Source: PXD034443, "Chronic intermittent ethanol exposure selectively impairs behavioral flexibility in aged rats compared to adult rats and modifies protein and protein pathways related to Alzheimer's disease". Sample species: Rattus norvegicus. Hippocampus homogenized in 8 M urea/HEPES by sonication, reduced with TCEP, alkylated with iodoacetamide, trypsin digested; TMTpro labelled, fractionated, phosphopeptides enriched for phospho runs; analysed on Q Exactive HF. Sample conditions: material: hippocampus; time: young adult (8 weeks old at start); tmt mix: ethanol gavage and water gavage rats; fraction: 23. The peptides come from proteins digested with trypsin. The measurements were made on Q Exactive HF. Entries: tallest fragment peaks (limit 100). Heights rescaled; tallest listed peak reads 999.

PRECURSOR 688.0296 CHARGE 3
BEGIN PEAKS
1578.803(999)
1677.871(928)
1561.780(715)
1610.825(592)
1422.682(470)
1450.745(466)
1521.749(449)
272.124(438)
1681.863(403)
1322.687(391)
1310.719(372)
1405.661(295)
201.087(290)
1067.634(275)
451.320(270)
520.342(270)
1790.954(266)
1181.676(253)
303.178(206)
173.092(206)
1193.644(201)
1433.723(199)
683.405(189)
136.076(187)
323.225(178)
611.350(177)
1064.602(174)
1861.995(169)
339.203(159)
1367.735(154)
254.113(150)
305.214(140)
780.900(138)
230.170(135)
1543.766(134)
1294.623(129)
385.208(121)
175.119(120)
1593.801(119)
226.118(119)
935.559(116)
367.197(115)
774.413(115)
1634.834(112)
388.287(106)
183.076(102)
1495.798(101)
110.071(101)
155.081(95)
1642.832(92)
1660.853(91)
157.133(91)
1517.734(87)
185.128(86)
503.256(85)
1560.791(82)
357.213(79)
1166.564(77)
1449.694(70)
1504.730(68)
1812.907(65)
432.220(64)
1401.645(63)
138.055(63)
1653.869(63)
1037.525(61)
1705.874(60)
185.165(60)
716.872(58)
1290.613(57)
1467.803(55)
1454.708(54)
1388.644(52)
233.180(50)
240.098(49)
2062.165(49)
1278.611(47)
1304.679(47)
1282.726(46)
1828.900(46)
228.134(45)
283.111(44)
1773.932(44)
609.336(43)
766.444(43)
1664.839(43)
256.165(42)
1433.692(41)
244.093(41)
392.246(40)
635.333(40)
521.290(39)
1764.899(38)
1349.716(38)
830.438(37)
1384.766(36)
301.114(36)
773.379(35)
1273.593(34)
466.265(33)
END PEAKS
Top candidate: EAALVQQEEEK[TMTpro]AEQR (confidence 0.99)
Modified residues: a TMTpro tag on K11
Formula: C80[13C]7H145N23[15N]2O32
Monoisotopic mass: 2061.0663 Da
Error: +0.3 ppm
Explained intensity: 49%
Cleavages seen: 13 of 14
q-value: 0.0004
Taxon: Rattus norvegicus
Neutral mass: 2061.067 Da
Residues whose order the peaks leave open: E1-A2
Fragment ions: 157.133 -> int(AL-CO), 173.092 -> a2, 175.119 -> y1, 183.076 -> b2-H2O, 185.128 -> int(AL), 201.087 -> b2, 228.134 -> int(VQ), 254.113 -> b3-H2O, 256.165 -> int(AAL), 272.124 -> b3, 303.178 -> y2, 305.214 -> tag ion, 357.213 -> a4, 367.197 -> b4-H2O, 385.208 -> b4, 432.220 -> y3, 466.265 -> b5-H2O, 503.256 -> y4, 716.872 -> y9-H2O^2+, 780.900 -> y10-H2O^2+, 830.438 -> y11-H2O^2+, 935.559 -> y5, 1064.602 -> y6, 1193.644 -> y7, 1304.679 -> y8-H2O, 1322.687 -> y8, 1433.723 -> y9-NH3, 1450.745 -> y9, 1560.791 -> y10-H2O, 1561.780 -> y10-NH3, 1578.803 -> y10, 1660.853 -> y11-NH3, 1677.871 -> y11, 1773.932 -> y12-NH3, 1790.954 -> y12, 1861.995 -> y13